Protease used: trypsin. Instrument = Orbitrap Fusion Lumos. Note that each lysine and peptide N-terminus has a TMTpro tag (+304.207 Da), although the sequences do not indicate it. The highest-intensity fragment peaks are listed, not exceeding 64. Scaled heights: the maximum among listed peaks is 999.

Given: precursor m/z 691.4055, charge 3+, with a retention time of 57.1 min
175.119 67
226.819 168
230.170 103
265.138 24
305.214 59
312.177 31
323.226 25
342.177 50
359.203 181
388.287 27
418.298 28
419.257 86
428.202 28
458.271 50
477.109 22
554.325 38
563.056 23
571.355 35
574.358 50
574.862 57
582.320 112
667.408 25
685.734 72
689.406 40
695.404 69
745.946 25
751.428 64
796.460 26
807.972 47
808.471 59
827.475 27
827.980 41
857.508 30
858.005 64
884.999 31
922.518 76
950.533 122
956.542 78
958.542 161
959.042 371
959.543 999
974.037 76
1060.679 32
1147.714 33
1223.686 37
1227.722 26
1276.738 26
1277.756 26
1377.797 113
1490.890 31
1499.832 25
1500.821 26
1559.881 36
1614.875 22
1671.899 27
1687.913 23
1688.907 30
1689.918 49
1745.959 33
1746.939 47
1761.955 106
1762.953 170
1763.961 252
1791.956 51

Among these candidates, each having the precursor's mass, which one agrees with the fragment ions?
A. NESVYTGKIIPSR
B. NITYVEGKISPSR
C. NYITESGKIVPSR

The answer is C, NYITESGKIVPSR. Matching the b and y ions to the spectrum gives 5 for A, 7 for B and 19 for C.

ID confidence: near certain
Labelled peaks: 175.12 = y1, 305.21 = cleaved tag, 342.18 = y3-NH3, 359.20 = y3, 419.26 = b1, 458.27 = y4, 554.33 = a2, 571.36 = y5, 574.36 = y8++, 574.86 = y8++ iso1, 582.32 = b2, 667.41 = a3, 685.73 = parent-NH3+++, 689.41 = y10++, 695.40 = b3, 745.95 = y11++, 751.43 = b8++, 796.46 = b4, 807.97 = b9++, 808.47 = b9++ iso1, 827.48 = y12++, 827.98 = y12++ iso1, 857.51 = b10++, 1060.68 = y7, 1147.71 = y8, 1377.80 = y10, 1490.89 = y11